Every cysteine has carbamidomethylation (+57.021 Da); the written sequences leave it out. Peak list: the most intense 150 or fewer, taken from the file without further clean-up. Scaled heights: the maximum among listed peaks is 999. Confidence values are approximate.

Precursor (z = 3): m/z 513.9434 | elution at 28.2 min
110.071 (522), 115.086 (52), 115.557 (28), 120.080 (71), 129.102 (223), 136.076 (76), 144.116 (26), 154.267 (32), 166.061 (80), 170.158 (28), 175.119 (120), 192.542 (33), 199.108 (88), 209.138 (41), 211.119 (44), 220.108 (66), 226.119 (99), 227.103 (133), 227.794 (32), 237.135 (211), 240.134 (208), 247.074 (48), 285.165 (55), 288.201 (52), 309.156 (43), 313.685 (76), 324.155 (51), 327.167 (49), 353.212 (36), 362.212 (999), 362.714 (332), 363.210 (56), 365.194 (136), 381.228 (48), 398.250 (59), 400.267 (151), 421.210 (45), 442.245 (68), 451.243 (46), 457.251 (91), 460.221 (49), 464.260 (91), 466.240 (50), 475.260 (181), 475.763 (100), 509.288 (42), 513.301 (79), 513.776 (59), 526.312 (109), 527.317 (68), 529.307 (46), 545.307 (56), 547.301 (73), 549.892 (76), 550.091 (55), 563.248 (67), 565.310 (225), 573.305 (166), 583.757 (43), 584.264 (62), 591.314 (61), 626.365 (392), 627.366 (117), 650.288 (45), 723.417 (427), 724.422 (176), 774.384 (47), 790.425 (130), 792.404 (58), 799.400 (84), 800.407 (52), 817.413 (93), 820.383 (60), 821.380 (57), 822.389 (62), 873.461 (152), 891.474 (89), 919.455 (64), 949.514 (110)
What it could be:
  EKYGIPEPPEPKR: 99%
Modifications: none; Formula: C70H110N18O21; Error: -0.6 ppm; Matched intensity: 50%; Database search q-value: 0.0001; Precursor neutral mass: 1538.808 Da; Order taken from the database: E1-Y3, G4-I5, P6-E7, P11-K12
Annotated peaks: imm Y (136.076) | y1+ (175.119) | internal PE-CO (199.108) | internal PE (227.103) | b2-H2O+ (240.134) | y5++ (313.685) | internal PEP (324.155) | y6++ (362.212) | y6++ isotope (362.714) | y3+ (400.267) | b3+ (421.210) | b4-H2O+ (460.221) | y8++ (475.260) | y8++ isotope (475.763) | y4+ (529.307) | b5-H2O+ (573.305) | b5+ (591.314) | y5+ (626.365) | y5+ isotope (627.366) | y6+ (723.417) | y6+ isotope (724.422) | b7-H2O+ (799.400) | b7-H2O+ isotope (800.407) | b7+ (817.413) | y8+ (949.514)

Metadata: The material is from Homo sapiens. Protease: trypsin. Data were collected with HCD fragmentation on Orbitrap Eclipse.